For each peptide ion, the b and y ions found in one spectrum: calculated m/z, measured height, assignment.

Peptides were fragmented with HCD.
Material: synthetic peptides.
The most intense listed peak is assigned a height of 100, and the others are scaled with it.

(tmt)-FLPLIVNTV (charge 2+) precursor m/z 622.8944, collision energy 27
219.134 20 y2
333.177 8 y3
377.239 2 b1
432.245 4 y4
490.323 14 b2
700.460 52 b4
813.544 100 b5
912.612 57 b6
1026.655 19 b7

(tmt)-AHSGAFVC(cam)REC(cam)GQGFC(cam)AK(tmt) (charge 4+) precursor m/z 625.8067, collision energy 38
219.637 9 b2^2
224.160 2 y2^2
263.153 9 b3^2
291.664 44 b4^2
301.207 14 b1
304.175 18 y3^2
327.182 51 b5^2
376.276 75 y1
377.710 4 y4^2
400.716 22 b6^2
438.266 19 b2
447.313 100 y2
450.250 4 b7^2
521.245 4 b12^3
525.298 7 b3
563.931 4 b13^3
582.320 10 b4
582.938 3 b14^3
607.344 95 y3
653.357 25 b5
672.838 6 b10^2
721.348 3 y10^2
752.853 6 b11^2
754.412 10 y4
781.364 21 b12^2
800.425 8 b6
801.363 13 y11^2
811.433 13 y5
845.393 25 b13^2
850.897 11 y12^2
873.904 45 b14^2
899.494 4 b7
924.431 6 y13^2
947.438 8 b15^2

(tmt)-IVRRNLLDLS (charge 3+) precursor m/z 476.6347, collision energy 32
106.050 29 y1
219.134 7 y2
547.872 14 b7^2
605.385 100 b8^2
661.927 14 b9^2

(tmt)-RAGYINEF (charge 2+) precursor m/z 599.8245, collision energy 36
166.086 30 y1
295.129 3 y2
339.200 32 b4^2
386.271 10 b1
395.742 25 b5^2
409.172 2 y3
452.764 100 b6^2
457.308 2 b2
514.330 8 b3
517.285 59 b7^2
677.393 33 b4
790.477 17 b5
904.520 28 b6
1033.563 6 b7

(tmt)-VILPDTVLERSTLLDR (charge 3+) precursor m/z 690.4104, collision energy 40
175.119 100 y1
290.146 5 y2
329.239 50 b1
403.230 5 y3
430.751 12 y7^2
442.323 54 b2
495.272 2 y8^2
516.314 5 y4
551.814 3 y9^2
555.407 65 b3
601.349 2 y10^2
617.362 7 y5
651.872 58 y11^2
683.419 3 b10^2
704.394 20 y6
709.386 2 y12^2
726.935 1 b11^2
757.912 17 y13^2
767.486 35 b5
777.459 5 b12^2
814.454 9 y14^2
834.001 5 b13^2
868.534 19 b6
870.996 14 y15^2
890.543 2 b14^2
948.056 15 b15^2
967.603 7 b7
1080.687 2 b8
1209.729 2 b9
1514.817 1 y13
1666.994 1 b13
1740.985 2 y15

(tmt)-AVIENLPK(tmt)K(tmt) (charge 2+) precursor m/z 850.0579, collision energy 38
301.207 78 b1
376.276 32 y1
400.276 85 b2
472.339 6 y4^2
513.360 36 b3
529.360 8 y5^2
593.882 5 y6^2
642.402 35 b4
650.424 6 y7^2
662.424 6 b8^2
699.958 8 y8^2
733.534 6 y2
756.445 51 b5
830.586 100 y3
869.529 34 b6
943.670 15 y4
966.582 2 b7
1057.713 15 y5
1186.756 17 y6
1299.840 14 y7
1323.840 2 b8
1398.908 8 y8

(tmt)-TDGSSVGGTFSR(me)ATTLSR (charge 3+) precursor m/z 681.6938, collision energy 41
175.119 100 y1
262.151 11 y2
331.218 16 b1
375.235 8 y3
409.746 3 y7^2
446.245 53 b2
453.262 6 y8^2
476.283 15 y4
503.266 10 b3
526.796 5 y9^2
577.330 25 y5
590.298 26 b4
605.831 5 y11^2
634.341 6 y12^2
648.367 42 y6
677.330 79 b5
683.875 7 y13^2
698.357 10 b12^2
727.392 9 y14^2
770.908 3 y15^2
776.399 21 b6
784.399 21 b14^2
799.418 100 y16^2
833.420 14 b7
834.923 15 b15^2
856.932 19 y17^2
890.442 21 b8
891.465 6 b16^2
934.981 22 b17^2
991.489 13 b9
1395.707 3 b12

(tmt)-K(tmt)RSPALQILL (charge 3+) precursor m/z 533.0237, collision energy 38
132.102 3 y1
245.186 5 y2
294.218 1 b1^2
499.829 4 b5^2
556.371 17 b6^2
620.401 100 b7^2
676.943 19 b8^2
733.485 3 b9^2
1239.794 1 b7